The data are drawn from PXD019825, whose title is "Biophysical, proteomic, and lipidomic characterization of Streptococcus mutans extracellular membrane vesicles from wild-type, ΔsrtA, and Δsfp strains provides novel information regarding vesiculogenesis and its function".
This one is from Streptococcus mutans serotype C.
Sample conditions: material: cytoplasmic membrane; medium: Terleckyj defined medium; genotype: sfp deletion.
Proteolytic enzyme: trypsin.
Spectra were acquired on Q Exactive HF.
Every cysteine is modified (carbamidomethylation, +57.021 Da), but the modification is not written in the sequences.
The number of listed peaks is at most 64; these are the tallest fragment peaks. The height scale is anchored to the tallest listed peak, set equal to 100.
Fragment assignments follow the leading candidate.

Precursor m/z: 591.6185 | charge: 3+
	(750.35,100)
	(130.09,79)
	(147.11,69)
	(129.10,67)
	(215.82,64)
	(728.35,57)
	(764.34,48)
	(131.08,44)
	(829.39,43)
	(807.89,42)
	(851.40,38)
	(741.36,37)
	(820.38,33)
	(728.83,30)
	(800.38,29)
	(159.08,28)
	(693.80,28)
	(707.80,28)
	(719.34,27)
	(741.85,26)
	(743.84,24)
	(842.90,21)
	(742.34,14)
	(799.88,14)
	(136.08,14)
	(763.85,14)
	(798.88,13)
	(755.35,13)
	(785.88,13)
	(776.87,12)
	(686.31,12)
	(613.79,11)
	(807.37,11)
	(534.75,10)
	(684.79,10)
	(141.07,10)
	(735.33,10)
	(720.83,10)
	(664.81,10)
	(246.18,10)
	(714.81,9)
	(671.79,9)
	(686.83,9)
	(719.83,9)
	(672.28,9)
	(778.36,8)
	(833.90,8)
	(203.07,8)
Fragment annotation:
129.10: y1-18
130.09: y1-17
131.08: a2
136.08: imm. Y
141.07: b2-18
147.11: y1
159.08: b2
246.18: y2
707.80: b12^2+
764.34: b13^2+
798.88: y13-18^2+
807.89: y13^2+
842.90: y14-17^2+
851.40: y14^2+
Sequences that fit:
1. ASDSTTYKPVYYIVK and a calcium ion in place of two protons (+37.947 Da), position not fixed by the fragments (confidence 40%)